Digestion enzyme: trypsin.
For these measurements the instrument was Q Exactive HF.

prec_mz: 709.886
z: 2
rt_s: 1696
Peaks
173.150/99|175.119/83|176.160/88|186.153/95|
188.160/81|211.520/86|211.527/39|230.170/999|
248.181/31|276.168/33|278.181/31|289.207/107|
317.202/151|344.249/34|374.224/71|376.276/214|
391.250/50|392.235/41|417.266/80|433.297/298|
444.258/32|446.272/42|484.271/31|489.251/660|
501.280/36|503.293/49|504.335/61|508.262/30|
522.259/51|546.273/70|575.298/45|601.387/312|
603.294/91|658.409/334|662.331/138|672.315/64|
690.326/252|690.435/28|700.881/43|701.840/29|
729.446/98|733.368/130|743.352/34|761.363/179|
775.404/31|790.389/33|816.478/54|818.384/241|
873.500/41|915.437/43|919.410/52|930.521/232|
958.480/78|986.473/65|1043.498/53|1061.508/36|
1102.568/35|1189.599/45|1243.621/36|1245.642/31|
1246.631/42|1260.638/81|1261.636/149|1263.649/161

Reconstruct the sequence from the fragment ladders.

In neutral form, the 2+ precursor at m/z 709.886 has a mass of 1417.757 Da.

Take water plus a proton (19.018) as the start and read the y series from the C-terminus:
y1 376.276: +357.258 = K(+229.16)
y2 433.297: +57.021 = G
y3 504.335: +71.038 = A
y4 601.387: +97.052 = P
y5 658.409: +57.022 = G
y6 729.446: +71.037 = A
y7 816.478: +87.032 = S
y8 873.500: +57.022 = G
y9 930.521: +57.021 = G
y11 1102.568: +172.047 = a gap (could be D + G, in either order)
Spacing between the final y ion and MH+: 316.20 = S with the terminal +229.16

Starting from a proton (1.007), the b series reads from the N-terminus:
b1 317.202: +316.195 = S with the terminal +229.16
b2 374.224: +57.022 = G
b3 489.251: +115.027 = D
b4 546.273: +57.022 = G
b5 603.294: +57.021 = G
b6 690.326: +87.032 = S
b7 761.363: +71.037 = A
b8 818.384: +57.021 = G
b9 915.437: +97.053 = P
b10 986.473: +71.036 = A
b11 1043.498: +57.025 = G
Subtract the last b ion from the whole peptide (MH+, less water): 357.26 = K(+229.16)

The assignment is (+229.16)-SGDGGSAGPAGK(+229.16), and calculation gives its mass as 1417.757 Da.

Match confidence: near certain, 99%
Ion assignments: 376.276 is y1, 433.297 is y2, 504.335 is y3, 601.387 is y4, 658.409 is y5, 729.446 is y6, 816.478 is y7, 873.500 is y8, 930.521 is y9, 1102.568 is y11, 317.202 is b1, 374.224 is b2, 489.251 is b3, 546.273 is b4, 603.294 is b5, 690.326 is b6, 761.363 is b7, 818.384 is b8, 915.437 is b9, 986.473 is b10, 1043.498 is b11, 672.315 is b6-18, 743.352 is b7-18, 289.207 is a1, 575.298 is a5, 662.331 is a6, 733.368 is a7, 790.389 is a8, 958.480 is a10, 700.881 is parent-18^2, 230.170 is intact tag